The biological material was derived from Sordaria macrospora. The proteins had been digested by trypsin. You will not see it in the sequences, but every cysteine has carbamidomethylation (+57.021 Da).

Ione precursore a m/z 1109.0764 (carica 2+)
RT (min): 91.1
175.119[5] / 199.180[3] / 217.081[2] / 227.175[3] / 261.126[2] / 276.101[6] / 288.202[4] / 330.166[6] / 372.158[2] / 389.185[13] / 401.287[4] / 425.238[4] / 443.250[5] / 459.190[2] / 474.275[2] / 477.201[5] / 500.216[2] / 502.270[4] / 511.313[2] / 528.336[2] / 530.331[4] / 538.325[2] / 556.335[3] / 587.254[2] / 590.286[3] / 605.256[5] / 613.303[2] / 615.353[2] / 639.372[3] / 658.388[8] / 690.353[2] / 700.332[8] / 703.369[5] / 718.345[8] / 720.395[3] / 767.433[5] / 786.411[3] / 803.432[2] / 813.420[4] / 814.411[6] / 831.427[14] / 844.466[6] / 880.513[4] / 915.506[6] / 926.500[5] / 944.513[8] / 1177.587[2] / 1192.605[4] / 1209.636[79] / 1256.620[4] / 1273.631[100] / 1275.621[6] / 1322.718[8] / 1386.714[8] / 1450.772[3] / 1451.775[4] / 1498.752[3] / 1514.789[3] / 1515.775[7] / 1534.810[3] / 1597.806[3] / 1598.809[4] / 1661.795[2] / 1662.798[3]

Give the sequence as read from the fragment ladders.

The precursor m/z of 1109.0764 at charge 2+ translates to a neutral mass of 2216.138 Da.

We read the y series from the C-terminus, starting from water plus a proton (19.018):
y1 175.119: +156.101 = R
y2 288.202: +113.083 = L/I
y3 401.287: +113.085 = L/I
y4 530.331: +129.044 = E
y5 658.388: +128.057 = Q
y6 844.466: +186.078 = W
y7 915.506: +71.040 = A
y? 1273.631: +358.125 = a gap, not read here
y? 1386.714: +113.083 = L/I
y? 1514.789: +128.075 = Q
Final y -> MH+: 702.36 = a gap, not read here

With a proton (1.007) as the starting point, the b ladder from the N-terminus reads:
b2 227.175: +226.168 = possibly L/I + L/I
b4 443.250: +216.075 = a gap that could be D + T, or E + S
b5 556.335: +113.085 = L/I
b6 703.369: +147.034 = M(+15.99)
b7 831.427: +128.058 = Q
b8 944.513: +113.086 = L/I

Reading, N- to C-terminus: [226.168 Da][216.075 Da]LM(+15.99)QL[358.125 Da]AWQELLR (unresolved stretches are given as masses). I and L are not distinguished.

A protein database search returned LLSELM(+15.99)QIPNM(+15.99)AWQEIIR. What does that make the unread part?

226.168: LL, 226.168 by calculation
216.075: SE, 216.075 by calculation
358.125: PNM(+15.99), 358.131 by calculation
The peptide's calculated mass is 2216.133 Da.

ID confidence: 0.99
Peak assignments: 175.12 [y1+], 199.18 [a2+], 217.08 [int SE], 227.18 [b2+], 261.13 [int LM(+15.99)], 276.10 [int M(+15.99)Q], 288.20 [y2+], 330.17 [int LSE], 389.19 [int LM(+15.99)Q], 401.29 [y3+], 425.24 [b4-H2O+], 443.25 [b4+], 477.20 [int SELM(+15.99)], 502.27 [int LM(+15.99)QI], 528.34 [a5+], 530.33 [y4+], 538.33 [b5-H2O+], 556.34 [b5+], 639.37 [b6-CH4SO+], 658.39 [y5+], 703.37 [b6+], 767.43 [b7-CH4SO+], 803.43 [a7+], 813.42 [b7-H2O+], 831.43 [b7+], 844.47 [y6+], 880.51 [b8-CH4SO+], 915.51 [y7+], 926.50 [b8-H2O+], 944.51 [b8+], 1209.64 [y10-CH4SO+], 1256.62 [y10-NH3+], 1273.63 [y10+], 1322.72 [y11-CH4SO+], 1386.71 [y11+], 1450.77 [y12-CH4SO+], 1451.78 [y12-CH4SO+ M+1], 1514.79 [y12+], 1597.81 [y13-CH4SO+], 1598.81 [y13-CH4SO+ M+1], 1661.80 [y13+], 1662.80 [y13+ M+1]